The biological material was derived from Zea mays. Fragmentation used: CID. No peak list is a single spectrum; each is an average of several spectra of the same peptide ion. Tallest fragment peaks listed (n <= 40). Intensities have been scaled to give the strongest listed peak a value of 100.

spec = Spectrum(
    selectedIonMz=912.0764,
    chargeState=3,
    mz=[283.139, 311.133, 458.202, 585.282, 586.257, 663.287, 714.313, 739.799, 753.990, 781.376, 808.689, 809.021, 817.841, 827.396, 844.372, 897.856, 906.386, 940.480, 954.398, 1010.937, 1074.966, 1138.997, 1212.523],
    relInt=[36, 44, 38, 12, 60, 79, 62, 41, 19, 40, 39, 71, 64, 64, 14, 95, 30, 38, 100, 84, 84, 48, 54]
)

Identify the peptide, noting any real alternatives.
YFFQQLIC[Carbamidomethyl]GVSYC[Carbamidomethyl]HSMQIC[Carbamidomethyl]HR (near certain, 99%)

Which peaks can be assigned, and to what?
a2 (283.139); b2 (311.133); b3 (458.202); y4 (585.282); b4 (586.257); b5 (714.313); y11++ (739.799); y19+++ (808.689); y19+++ isotope (809.021); y13++ (817.841); b6 (827.396); y6 (844.372); y14++ (897.856); prec-NH3+++ (906.386); b7 (940.480); y15++ (954.398); y16++ (1010.937); y17++ (1074.966); y18++ (1138.997); y19++ (1212.523)